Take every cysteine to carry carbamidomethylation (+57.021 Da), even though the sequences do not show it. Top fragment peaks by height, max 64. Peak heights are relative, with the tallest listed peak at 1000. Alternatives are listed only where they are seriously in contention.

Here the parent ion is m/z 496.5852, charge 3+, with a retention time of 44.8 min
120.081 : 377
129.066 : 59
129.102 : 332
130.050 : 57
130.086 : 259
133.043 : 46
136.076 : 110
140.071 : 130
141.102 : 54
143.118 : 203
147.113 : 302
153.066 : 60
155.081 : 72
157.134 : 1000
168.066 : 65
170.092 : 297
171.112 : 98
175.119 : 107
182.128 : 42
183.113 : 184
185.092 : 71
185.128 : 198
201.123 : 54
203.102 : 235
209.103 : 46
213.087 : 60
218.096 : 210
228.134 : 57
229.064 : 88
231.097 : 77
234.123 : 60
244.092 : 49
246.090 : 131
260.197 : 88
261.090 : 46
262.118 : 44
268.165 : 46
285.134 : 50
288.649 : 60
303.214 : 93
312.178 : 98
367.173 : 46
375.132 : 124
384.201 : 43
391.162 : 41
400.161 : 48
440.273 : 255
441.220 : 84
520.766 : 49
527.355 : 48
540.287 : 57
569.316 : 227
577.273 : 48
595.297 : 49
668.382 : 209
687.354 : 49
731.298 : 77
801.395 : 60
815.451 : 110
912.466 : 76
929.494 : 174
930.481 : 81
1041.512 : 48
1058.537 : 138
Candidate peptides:
#1 AINMENFVEHRK, 0.99
Modified residues: none; Error: -0.9 ppm; Bonds covered: 10 of 11; Organism: Treponema denticola
Explained peaks: 147.113 is y_1+ +K, 303.214 is y_2+ +R, 440.273 is y_3+ +H, 569.316 is y_4+ +E, 668.382 is y_5+ +V, 815.451 is y_6+ +F, 929.494 is y_7+ +N, 1058.537 is y_8+ +E, 595.297 is y_9++ +M, 185.128 is b_2+ +AI, 129.102 is y_1-H2O+, 130.086 is y_1-NH3+, 912.466 is y_7-NH3+, 1041.512 is y_8-NH3+, 520.766 is y_8-H2O++, 157.134 is a_2+, 218.096 is int(NM-CO), 228.134 is int(IN), 234.123 is int(NF-CO), 244.092 is int(EN), 246.090 is int(NM), 261.090 is int(ME), 262.118 is int(NF), 375.132 is int(NME), 391.162 is int(ENF), 120.081 is imm. F

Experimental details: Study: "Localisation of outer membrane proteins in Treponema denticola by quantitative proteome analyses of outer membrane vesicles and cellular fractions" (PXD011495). This one is from Treponema denticola ATCC 35405. Label-free proteomics of Treponema denticola outer membrane vesicles and cellular fractions to localise outer membrane proteins and lipoproteins. Whole cell samples are compared with other fractions across replicates. The sample: strain: ATCC 35405. Proteins were digested with trypsin. Data acquired on Q Exactive.